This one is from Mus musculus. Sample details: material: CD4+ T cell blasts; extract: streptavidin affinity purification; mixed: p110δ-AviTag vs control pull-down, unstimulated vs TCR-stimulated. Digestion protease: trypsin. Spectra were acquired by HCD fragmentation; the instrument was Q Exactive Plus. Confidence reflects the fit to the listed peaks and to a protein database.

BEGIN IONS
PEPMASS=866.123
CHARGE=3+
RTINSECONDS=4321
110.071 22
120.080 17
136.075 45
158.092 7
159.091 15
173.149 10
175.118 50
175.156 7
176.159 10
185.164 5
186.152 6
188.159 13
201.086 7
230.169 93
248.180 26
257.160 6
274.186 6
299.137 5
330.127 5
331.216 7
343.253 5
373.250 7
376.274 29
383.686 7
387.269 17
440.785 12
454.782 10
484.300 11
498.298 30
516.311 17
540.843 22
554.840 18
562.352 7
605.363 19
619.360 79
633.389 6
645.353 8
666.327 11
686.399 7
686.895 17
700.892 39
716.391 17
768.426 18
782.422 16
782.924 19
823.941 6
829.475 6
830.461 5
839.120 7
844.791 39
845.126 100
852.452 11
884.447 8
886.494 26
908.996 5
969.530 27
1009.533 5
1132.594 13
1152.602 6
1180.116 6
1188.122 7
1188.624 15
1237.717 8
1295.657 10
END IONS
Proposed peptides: unidentified